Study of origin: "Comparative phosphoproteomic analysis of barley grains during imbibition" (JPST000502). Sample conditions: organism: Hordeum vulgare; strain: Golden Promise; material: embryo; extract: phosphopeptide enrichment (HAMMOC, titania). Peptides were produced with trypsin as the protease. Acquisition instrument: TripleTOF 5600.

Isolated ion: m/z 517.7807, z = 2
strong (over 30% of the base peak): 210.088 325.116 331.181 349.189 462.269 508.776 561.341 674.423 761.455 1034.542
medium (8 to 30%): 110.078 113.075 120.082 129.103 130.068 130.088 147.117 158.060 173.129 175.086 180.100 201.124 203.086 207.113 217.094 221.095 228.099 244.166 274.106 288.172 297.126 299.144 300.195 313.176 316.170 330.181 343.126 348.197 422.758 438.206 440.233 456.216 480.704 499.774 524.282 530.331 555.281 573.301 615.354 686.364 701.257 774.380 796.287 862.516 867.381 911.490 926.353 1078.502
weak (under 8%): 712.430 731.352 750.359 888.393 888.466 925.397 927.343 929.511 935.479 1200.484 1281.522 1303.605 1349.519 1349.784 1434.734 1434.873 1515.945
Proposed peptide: DGTSLVLW(+15.99)K, probability 75%
Measured neutral mass: 1033.547 Da
Fragment matches:
349.189  y2 +W(+15.99)K
462.269  y3 +L
561.341  y4 +V
674.423  y5 +L
761.455  y6 +S
862.516  y7 +T
274.106  b3 +DGT
686.364  b7
129.103  y1-H2O
130.088  y1-NH3
422.758  y7-H2O^2
343.126  b4-H2O
456.216  b5-H2O
555.281  b6-H2O
508.776  parent-H2O^2
173.129  internal SL-CO
201.124  internal SL